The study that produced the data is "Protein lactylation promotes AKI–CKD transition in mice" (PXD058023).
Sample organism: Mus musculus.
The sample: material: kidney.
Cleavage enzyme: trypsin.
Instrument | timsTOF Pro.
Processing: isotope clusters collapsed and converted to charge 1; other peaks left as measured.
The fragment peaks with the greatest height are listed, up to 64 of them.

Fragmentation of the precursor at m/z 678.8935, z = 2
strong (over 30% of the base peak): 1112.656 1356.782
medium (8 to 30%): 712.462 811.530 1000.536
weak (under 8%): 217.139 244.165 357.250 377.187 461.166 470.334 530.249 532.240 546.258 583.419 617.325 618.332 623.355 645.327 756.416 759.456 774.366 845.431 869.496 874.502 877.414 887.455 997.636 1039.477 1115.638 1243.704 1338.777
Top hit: LMDK[Carboxymethyl]VELLLPK, leaning
Measured neutral mass: 1355.772 Da
Peaks accounted for: 217.139 a2, 244.165 y2, 357.250 y3, 470.334 y4, 530.249 int. DK[Carboxymethyl]VE, 546.258 b4, 583.419 y5, 645.327 b5, 712.462 y6, 774.366 b6, 811.530 y7, 887.455 b7, 997.636 y8, 1000.536 b8, 1112.656 y9, 1243.704 y10, 1356.782 precursor